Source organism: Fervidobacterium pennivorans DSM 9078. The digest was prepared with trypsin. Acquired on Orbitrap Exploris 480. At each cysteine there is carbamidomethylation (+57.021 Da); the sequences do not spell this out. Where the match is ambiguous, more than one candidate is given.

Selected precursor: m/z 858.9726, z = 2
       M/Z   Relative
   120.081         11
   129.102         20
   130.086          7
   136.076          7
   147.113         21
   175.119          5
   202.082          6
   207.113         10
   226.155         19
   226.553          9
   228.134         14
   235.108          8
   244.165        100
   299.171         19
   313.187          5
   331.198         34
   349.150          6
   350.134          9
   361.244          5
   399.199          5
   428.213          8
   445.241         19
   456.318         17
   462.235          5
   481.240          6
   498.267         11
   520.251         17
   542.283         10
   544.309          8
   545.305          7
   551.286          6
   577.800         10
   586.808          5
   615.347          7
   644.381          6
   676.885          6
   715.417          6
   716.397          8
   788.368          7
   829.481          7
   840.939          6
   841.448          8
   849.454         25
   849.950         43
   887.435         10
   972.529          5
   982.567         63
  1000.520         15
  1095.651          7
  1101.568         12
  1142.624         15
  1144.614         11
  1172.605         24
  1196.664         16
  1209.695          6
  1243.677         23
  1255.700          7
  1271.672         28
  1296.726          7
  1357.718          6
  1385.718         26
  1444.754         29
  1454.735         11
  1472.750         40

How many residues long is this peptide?
It has 16 residues.

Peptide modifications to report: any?
No.

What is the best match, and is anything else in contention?
INAYIAENLAGMPVIK
Conf.: near certain
Other possibilities: -

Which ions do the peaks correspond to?
129.102 y1-H2O | 130.086 y1-NH3 | 136.076 imm Y | 147.113 y1 | 228.134 b2 | 299.171 b3 | 456.318 y4 | 462.235 b4 | 644.381 y6 | 715.417 y7 | 1142.624 y11 | 1255.700 y12

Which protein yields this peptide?
ABC-type multidrug transport system, ATPase and permease component (Ferpe_1153, H9UCL0), residues 214 to 229.